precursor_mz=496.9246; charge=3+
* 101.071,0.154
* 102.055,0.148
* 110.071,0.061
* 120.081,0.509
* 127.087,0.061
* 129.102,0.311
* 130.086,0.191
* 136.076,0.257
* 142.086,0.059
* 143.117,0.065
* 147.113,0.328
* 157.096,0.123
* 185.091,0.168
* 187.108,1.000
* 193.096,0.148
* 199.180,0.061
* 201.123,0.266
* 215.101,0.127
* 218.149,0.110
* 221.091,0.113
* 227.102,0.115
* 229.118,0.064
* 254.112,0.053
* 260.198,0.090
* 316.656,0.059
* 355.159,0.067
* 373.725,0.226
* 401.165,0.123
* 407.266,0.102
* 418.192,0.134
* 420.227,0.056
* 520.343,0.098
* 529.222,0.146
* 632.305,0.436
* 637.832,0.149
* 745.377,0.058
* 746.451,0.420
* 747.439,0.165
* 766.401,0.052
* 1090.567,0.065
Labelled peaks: [(101.071, "immonium Q"), (102.055, "immonium E"), (120.081, "immonium F"), (129.102, "y1-H2O"), (130.086, "y1-NH3"), (147.113, "y1"), (157.096, "PS-CO internal"), (185.091, "PS internal"), (187.108, "a2"), (215.101, "b2"), (227.102, "PE internal"), (260.198, "y2"), (355.159, "EQP internal"), (373.725, "y6^2"), (401.165, "PSSE internal"), (407.266, "y3"), (520.343, "y4"), (529.222, "PSSEQ internal"), (637.832, "y11^2"), (746.451, "y6"), (1090.567, "y9")]
Putative peptide: DVPSSEQPELFLK
Probability: 0.99
Other candidates: none close
PTMs: none; Molecular formula: C67H105N15O23; Monoisotopic mass: 1487.7508 Da; Error: +0.8 ppm; Protein: Serine/threonine-protein phosphatase 2A 56 kDa regulatory subunit epsilon isoform (PPP2R5E, Q16537); Protein positions: 53-65; Stretches of unproven order: D1-V2, P3-S4, S5-Q7, P8-E9

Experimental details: Source species: Homo sapiens. Conditions of this sample: material: colorectal tissue, microdissected cells (FFPE); clinical group: adenoma. The digesting enzyme was trypsin. Dissociation method: HCD.